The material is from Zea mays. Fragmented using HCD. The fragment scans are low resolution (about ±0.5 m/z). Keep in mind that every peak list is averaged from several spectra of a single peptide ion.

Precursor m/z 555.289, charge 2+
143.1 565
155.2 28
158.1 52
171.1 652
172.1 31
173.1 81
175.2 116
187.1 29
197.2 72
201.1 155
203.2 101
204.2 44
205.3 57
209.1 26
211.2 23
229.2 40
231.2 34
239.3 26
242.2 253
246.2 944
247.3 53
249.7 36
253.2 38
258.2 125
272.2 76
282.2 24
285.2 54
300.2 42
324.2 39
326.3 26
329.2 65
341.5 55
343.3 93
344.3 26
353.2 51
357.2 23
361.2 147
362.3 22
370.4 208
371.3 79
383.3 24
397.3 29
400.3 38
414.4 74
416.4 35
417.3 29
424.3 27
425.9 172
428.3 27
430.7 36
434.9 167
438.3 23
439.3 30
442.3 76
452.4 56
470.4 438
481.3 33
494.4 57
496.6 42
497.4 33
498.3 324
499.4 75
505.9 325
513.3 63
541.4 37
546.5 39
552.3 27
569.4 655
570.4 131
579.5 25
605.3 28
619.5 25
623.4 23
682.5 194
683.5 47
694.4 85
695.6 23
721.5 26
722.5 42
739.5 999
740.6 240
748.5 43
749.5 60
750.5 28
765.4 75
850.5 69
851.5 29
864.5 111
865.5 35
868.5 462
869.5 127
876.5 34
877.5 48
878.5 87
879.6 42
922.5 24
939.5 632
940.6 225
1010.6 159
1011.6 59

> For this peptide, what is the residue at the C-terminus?
The residue is arginine (R).

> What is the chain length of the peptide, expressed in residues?
The peptide has 11 residues.

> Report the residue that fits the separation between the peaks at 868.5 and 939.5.
The observed gap, 71.0, agrees with the residue mass of alanine (A), 71.0.

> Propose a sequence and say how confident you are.
VAAEGLAHDAR (high, 99%)

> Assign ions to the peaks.
a2+ = 143.1, b2+ = 171.1, y1+ = 175.2, y2-NH3+ = 229.2, b3+ = 242.2, y2+ = 246.2, a4+ or y3-H2O+ = 343.3, b4-H2O+ = 353.2, y3+ = 361.2, y3+ M+1 = 362.3, y7++ = 370.4, y8-H2O++ = 425.9, b5+ = 428.3, y8++ = 434.9, y9++ = 470.4, y4-NH3+ = 481.3, y4+ = 498.3, y4+ M+1 = 499.4, y10++ = 505.9, b6+ = 541.4, y5-NH3+ = 552.3, y5+ = 569.4, y5+ M+1 = 570.4, y6+ = 682.5, y6+ M+1 = 683.5, y7+ = 739.5, y7+ M+1 = 740.6, b8+ = 749.5, b8+ M+1 = 750.5, y8-H2O+ = 850.5, b9+ = 864.5, b9+ M+1 = 865.5, y8+ = 868.5, y8+ M+1 = 869.5, y9-NH3+ = 922.5, y9+ = 939.5, y9+ M+1 = 940.6, y10+ = 1010.6, y10+ M+1 = 1011.6

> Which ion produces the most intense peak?
The signal at m/z 739.5 is annotated y7+: the last 7 residues (GLAHDAR), charge 1+.

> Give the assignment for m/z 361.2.
The ion at m/z 361.2 is y3+, corresponding to the last 3 residues (DAR), charge 1+.

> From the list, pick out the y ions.
y1, y2, y3, y4, y5, y6, y7, y8, y9 and y10.

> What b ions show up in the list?
b2, b3, b5, b6, b8 and b9.